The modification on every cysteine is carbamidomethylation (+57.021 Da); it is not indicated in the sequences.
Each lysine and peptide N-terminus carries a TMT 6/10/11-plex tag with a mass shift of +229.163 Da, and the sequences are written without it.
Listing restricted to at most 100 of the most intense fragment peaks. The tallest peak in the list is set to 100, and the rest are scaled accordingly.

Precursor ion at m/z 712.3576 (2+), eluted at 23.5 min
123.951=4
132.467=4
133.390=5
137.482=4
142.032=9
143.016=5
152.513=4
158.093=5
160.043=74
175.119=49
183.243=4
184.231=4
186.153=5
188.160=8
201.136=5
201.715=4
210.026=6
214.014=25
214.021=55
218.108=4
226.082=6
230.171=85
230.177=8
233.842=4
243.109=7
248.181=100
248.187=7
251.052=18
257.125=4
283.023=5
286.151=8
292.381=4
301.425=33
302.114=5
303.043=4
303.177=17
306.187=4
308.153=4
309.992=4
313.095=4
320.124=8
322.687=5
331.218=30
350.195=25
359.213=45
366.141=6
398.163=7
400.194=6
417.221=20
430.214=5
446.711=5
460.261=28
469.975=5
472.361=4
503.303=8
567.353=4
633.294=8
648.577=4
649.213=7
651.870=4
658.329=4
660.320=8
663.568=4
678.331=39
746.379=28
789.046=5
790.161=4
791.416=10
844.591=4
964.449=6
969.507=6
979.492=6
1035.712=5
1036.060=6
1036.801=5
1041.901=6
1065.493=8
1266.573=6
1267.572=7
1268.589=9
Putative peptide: ETSTDSNERR
Reliability: good
Other candidates: -
Mods: only the fixed ones
Theoretical neutral mass: 1422.6902 Da
Intensity explained: 25%
Bond coverage: 5 of 9
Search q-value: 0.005
Protein match: AHNAK nucleoprotein 2 (Ahnak2, A0A7N9VR94)
Location: 2907-2916
Order taken from the database: S3-N7
Fragment matches:
230.171,tag ion
175.119,y1
359.213,b1
331.218,y2
460.261,b2
1065.493,y9
964.449,b7
158.093,y1-NH3

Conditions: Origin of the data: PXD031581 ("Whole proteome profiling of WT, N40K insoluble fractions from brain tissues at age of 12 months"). Sample organism: Mus musculus. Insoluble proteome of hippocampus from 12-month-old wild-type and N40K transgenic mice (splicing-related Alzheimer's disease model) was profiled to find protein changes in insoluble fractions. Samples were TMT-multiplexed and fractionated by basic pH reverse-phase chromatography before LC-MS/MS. Experimental condition: run type: fraction series; material: hippocampus; time: 12 months of age; extract: RIPA-insoluble fraction (8 M urea, 2% SDS); tmt mix: wild type and N40K transgenic; fraction: 35. Protein cleavage by trypsin. Spectra were recorded on Q Exactive HF using HCD fragmentation.